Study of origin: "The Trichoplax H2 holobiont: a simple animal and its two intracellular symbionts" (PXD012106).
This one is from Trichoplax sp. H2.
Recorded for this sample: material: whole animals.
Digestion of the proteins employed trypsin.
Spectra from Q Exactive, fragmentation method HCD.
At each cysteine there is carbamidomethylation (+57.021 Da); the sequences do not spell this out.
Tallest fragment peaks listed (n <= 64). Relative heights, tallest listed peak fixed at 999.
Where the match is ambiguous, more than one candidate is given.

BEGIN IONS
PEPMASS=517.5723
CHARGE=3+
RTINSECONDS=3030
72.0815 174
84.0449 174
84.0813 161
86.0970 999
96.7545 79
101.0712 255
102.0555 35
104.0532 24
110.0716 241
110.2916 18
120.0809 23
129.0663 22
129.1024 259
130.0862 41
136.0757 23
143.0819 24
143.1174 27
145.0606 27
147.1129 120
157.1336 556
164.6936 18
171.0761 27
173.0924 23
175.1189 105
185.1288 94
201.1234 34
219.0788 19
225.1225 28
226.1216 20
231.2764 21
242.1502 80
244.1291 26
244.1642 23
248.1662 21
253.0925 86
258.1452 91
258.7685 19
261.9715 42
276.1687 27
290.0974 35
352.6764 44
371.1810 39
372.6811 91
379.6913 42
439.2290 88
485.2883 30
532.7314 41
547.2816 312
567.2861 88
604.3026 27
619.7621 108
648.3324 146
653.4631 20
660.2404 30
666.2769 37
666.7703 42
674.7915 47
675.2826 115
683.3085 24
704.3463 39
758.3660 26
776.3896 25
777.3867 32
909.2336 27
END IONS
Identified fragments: [(175.1189, "y(1) +R"), (276.1687, "y(2) +T"), (439.2290, "y(3) +Y"), (567.2861, "y(4) +Q"), (704.3463, "y(5) +H"), (352.6764, "y(5) 2+"), (532.7314, "y(8) 2+ +DMN"), (619.7621, "y(10) 2+ +SS"), (185.1288, "b(2) +AI"), (674.7915, "y(11)-H2O 2+"), (675.2826, "y(11)-NH3 2+"), (157.1336, "a(2)"), (242.1502, "int. IQ"), (290.0974, "int. SSD"), (84.0449, "Imm-Q-NH3"), (86.0970, "Imm-L/I"), (101.0712, "Imm-Q"), (104.0532, "Imm-M"), (110.0716, "Imm-H"), (136.0757, "Imm-Y")]
Potential peptides:
1. AIQSSDMNHQYTR - very strong
Modified residues: none
Molecular formula: C63H99N21O23S
Calculated mass: 1549.6943 Da
Mass error: +0.5 ppm
Intensity explained: 56%
Protein match: Aminotransferase class I/classII large domain-containing protein (TRIADDRAFT_20976, B3RNG4)
Position in protein: 57-69
Neutral mass: 1549.695 Da